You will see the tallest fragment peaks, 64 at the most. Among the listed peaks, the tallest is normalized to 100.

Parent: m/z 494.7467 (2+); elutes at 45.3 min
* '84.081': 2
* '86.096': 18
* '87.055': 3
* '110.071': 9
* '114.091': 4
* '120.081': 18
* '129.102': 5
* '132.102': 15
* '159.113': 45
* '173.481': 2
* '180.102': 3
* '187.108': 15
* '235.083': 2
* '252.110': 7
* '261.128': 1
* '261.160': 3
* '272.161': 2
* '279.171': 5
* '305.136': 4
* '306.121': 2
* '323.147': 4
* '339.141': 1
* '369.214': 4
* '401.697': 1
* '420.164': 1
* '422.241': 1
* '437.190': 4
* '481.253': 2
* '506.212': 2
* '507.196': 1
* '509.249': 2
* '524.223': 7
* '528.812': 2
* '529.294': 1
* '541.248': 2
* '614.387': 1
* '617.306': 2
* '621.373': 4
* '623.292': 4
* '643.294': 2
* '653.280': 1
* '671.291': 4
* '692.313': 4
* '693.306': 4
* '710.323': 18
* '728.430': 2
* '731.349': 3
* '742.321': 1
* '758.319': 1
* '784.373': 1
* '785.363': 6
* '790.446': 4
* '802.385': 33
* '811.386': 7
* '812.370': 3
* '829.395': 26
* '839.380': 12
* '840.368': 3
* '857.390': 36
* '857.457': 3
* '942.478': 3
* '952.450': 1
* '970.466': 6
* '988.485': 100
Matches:
1) SVANHNSFL [very high, 99%]
Modifications: none
Elemental formula: C43H65N13O14
Error: +1.5 ppm
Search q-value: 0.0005
Source protein: Rho-related GTP-binding protein RhoH (RHOH, Q15669)
Protein's organism: Homo sapiens
Measured neutral mass: 987.479 Da
Assigned peaks:
988.485: parent
159.113: a2
857.390: b8
802.385: y7
829.395: a8
710.323: b7
120.081: imm F
86.096: imm L/I
132.102: y1
187.108: b2
839.380: b8-H2O
110.071: imm H
252.110: int. NH
785.363: y7-NH3
279.171: y2
323.147: int. ANH
692.313: b7-H2O
437.190: int. ANHN
623.292: b6
114.091: y1-H2O
731.349: y6
261.160: y2-H2O
87.055: imm N
840.368: b8-NH3
617.306: y5
509.249: b5
481.253: a5
339.141: int. HNS
401.697: y7++
784.373: y7-H2O

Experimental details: Taxon: Homo sapiens. Proteolytic digestion was not part of the sample preparation. Analysis was carried out on Orbitrap Fusion.